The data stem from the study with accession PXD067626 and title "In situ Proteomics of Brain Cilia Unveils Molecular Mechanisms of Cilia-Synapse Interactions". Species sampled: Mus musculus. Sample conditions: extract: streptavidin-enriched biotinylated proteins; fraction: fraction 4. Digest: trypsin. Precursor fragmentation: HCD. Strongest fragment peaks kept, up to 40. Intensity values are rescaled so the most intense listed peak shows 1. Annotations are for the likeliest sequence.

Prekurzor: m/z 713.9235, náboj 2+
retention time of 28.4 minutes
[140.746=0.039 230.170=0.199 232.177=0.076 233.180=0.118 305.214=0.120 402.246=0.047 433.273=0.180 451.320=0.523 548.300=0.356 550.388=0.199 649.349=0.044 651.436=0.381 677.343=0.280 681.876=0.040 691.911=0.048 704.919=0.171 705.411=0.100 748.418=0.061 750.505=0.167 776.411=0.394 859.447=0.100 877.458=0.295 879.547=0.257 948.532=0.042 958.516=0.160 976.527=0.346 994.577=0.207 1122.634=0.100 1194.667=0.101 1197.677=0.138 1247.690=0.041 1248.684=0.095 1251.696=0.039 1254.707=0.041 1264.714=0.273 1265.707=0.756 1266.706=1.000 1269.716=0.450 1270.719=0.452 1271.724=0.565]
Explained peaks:
| m/z | ion |
|---|---|
| 305.214 | cleaved tag |
| 433.273 | b1+ |
| 451.320 | y1+ |
| 548.300 | b2+ |
| 550.388 | y2+ |
| 649.349 | a3+ |
| 651.436 | y3+ |
| 677.343 | b3+ |
| 704.919 | p-H2O++ |
| 705.411 | p-NH3++ |
| 748.418 | a4+ |
| 750.505 | y4+ |
| 776.411 | b4+ |
| 859.447 | b5-H2O+ |
| 877.458 | b5+ |
| 879.547 | y5+ |
| 948.532 | a6+ |
| 958.516 | b6-H2O+ |
| 976.527 | b6+ |
| 994.577 | y6+ |
Leading candidate: (+304.21)-QDEVTVK(+304.21)
Posterior probability: 99%
Formula: C50[13C]14H109N11[15N]4O20
Theoretical neutral mass: 1425.8324 Da
Share of listed intensity explained: 49%
Bonds covered: 6 of 6
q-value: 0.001
Order not shown by the fragments: none